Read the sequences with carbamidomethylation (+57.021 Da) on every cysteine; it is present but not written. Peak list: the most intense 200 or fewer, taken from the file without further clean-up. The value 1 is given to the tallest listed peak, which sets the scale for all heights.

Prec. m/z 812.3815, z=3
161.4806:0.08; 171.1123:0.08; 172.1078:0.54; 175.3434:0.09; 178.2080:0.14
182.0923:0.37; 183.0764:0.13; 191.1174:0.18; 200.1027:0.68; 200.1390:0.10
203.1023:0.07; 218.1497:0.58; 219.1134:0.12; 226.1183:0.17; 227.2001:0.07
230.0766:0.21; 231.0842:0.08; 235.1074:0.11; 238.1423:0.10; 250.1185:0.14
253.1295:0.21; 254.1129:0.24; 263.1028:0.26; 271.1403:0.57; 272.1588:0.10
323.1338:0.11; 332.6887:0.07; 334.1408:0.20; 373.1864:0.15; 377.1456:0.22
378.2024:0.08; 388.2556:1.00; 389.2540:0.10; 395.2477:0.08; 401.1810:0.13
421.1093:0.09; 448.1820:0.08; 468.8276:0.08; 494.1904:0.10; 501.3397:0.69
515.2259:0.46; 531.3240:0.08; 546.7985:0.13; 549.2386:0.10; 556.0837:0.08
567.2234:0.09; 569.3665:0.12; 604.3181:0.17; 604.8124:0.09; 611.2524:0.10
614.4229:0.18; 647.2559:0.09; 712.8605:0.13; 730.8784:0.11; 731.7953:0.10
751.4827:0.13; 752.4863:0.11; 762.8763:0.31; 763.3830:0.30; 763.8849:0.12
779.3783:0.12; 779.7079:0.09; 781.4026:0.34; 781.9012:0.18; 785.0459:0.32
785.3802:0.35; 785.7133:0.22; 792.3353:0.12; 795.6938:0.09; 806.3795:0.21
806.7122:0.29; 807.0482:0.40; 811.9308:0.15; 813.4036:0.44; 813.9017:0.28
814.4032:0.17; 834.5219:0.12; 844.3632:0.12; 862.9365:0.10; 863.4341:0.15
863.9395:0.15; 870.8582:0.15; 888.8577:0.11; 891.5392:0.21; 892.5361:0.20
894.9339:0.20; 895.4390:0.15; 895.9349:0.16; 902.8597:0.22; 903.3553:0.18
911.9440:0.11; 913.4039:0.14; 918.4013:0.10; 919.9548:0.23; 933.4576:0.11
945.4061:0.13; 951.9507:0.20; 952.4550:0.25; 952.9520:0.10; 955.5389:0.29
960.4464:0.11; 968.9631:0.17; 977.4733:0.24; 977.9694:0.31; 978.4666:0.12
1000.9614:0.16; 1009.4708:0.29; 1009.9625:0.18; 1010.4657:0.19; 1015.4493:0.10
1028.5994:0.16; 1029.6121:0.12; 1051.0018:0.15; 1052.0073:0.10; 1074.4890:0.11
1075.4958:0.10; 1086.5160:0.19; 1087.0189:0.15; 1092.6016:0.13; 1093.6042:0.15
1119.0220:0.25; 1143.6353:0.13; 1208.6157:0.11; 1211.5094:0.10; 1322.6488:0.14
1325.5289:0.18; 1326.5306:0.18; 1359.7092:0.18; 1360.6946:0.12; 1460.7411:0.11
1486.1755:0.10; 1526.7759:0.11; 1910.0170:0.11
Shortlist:
1) QAAFDNYTTTDDHGM[Oxidation]HIIGLAK (0.99)
Modified residues: oxidation on M15 | Formula: C105H159N29O36S | Calculated mass: 2434.1223 Da | Error: +0.1 ppm | Share of listed intensity explained: 61% | Protein: Aminopeptidase (Fjoh_1152, A5FKT5) | Position in protein: 322-343 | Neutral mass: 2434.123 Da
Peaks accounted for: 171.1123 (int IG); 172.1078 (a(2)); 182.0923 (b(2)-H2O); 183.0764 (b(2)-NH3); 191.1174 (int AF-CO); 200.1027 (b(2)); 200.1390 (y(2)-H2O); 203.1023 (int TT); 218.1497 (y(2)); 219.1134 (int AF); 230.0766 (int DN); 235.1074 (int FD-CO); 253.1295 (b(3)-H2O); 254.1129 (b(3)-NH3); 263.1028 (int FD); 271.1403 (b(3)); 334.1408 (int AFD); 377.1456 (int FDN); 388.2556 (y(4)); 401.1810 (b(4)-NH3); 448.1820 (int AFDN); 494.1904 (int DNYT); 501.3397 (y(5)); 515.2259 (b(5)-H2O); 546.7985 (y(10) 2+); 604.3181 (y(11) 2+); 614.4229 (y(6)); 730.8784 (y(14)-CH4SO 2+); 731.7953 (b(13)-H2O 2+); 751.4827 (y(7)); 752.4863 (y(7) isotope); 762.8763 (y(14) 2+); 763.3830 (y(14) 2+ isotope); 763.8849 (y(14) 2+ 2nd isotope); 792.3353 (b(7)-H2O); 806.3795 (precursor-H2O 3+); 806.7122 (precursor-H2O 3+ isotope); 807.0482 (precursor-H2O 3+ 2nd isotope); 834.5219 (y(8)-CH4SO); 862.9365 (y(16)-CH4SO 2+); 863.4341 (y(16)-CH4SO 2+ isotope); 863.9395 (y(16)-CH4SO 2+ 2nd isotope); 891.5392 (y(9)-CH4SO); 892.5361 (y(9)-CH4SO isotope); 894.9339 (y(16) 2+); 895.4390 (y(16) 2+ isotope); 895.9349 (y(16) 2+ 2nd isotope); 919.9548 (y(17)-CH4SO 2+); 951.9507 (y(17) 2+); 952.4550 (y(17) 2+ isotope); 952.9520 (y(17) 2+ 2nd isotope); 955.5389 (y(9)); 977.4733 (y(18)-CH4SO 2+); 977.9694 (y(18)-CH4SO 2+ isotope); 978.4666 (y(18)-CH4SO 2+ 2nd isotope); 1000.9614 (y(18)-NH3 2+); 1009.4708 (y(18) 2+); 1028.5994 (y(10)-CH4SO); 1074.4890 (y(19)-NH3 2+); 1092.6016 (y(10)); 1093.6042 (y(10) isotope); 1322.6488 (y(12)); 1325.5289 (b(12)-H2O); 1326.5306 (b(12)-H2O isotope); 1359.7092 (y(13)-CH4SO); 1460.7411 (y(14)-CH4SO)

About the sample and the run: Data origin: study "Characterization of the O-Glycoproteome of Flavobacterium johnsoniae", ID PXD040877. Sample: Flavobacterium johnsoniae UW101. Sample details: strain: UW101; extract: SDS-PAGE gel bands, trypsin digest. Protease for the digest: trypsin. Instrument used: Orbitrap Fusion Lumos.